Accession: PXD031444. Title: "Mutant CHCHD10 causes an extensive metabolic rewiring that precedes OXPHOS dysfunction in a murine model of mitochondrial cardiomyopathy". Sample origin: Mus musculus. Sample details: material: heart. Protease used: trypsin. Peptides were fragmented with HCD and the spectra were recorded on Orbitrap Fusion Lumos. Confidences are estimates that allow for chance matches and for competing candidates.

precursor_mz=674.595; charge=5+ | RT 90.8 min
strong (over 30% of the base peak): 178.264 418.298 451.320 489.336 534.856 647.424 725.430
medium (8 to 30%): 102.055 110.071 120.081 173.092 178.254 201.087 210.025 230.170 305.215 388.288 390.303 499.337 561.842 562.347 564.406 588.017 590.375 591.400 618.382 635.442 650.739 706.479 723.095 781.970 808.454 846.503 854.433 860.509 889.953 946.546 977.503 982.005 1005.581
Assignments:
451.320  y1 +K[TMTpro]
499.337  y3(2+) +NK[TMTpro]
534.856  y4(2+) +A
591.400  y5(2+) +L
650.739  y11(3+)
201.087  b2 +AE
977.503  b9
173.092  a2
102.055  imm E
110.071  imm H
305.215  whole tag
Leading candidate: AEIINHLADLLTDQREEILLANK[TMTpro]K[TMTpro], high
Mods: a TMTpro tag on K23 and a TMTpro tag on K24; Monoisotopic mass: 3367.9324 Da; Share of listed intensity explained: 33%; Backbone bonds with an ion: 7 of 23; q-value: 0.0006; Source protein: Delta-1-pyrroline-5-carboxylate synthase (Aldh18a1, Q9Z110); Taxon: Mus musculus; Stretches of unproven order: A1-E2, I3-D9, L10-D13, Q14-L19, N22-K23